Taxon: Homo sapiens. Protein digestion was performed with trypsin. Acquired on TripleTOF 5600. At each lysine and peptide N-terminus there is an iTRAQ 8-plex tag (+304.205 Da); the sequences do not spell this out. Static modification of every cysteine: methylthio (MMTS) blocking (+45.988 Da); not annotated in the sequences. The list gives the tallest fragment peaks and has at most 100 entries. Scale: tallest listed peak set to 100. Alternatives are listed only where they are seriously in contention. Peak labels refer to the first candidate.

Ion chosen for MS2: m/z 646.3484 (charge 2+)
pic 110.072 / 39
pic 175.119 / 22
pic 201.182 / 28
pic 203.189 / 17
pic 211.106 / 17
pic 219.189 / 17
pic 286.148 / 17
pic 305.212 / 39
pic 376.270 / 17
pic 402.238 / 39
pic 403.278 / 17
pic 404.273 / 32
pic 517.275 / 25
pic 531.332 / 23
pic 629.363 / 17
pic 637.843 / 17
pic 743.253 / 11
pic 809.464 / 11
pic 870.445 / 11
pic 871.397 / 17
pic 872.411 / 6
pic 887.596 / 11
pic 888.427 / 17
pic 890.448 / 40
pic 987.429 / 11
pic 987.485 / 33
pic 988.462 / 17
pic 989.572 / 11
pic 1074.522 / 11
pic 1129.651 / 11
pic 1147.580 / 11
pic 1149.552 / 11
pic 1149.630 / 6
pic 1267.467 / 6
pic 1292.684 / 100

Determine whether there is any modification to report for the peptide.
No modification to report.

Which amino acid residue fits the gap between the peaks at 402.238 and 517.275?
That is a gap of 115.037, so it matches aspartate (D) (residue mass 115.027).

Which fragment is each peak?
y1 +R (175.12) | y3 +VQ (402.24) | y4 +D (517.28) | y7 +QNE (888.43) | b1 +V (404.27) | b5 (890.45) | y2-NH3 (286.15) | y7-NH3 (871.40) | b3-NH3 (629.36) | precursor-NH3++ (637.84) | whole tag (305.21)

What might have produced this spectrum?
VQNEDVQR
Confidence: probable, 95%
Alternative assignments: -

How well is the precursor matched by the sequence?
We calculate m/z 646.3490, so the error is -1.0 ppm.

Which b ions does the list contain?
b1 and b5.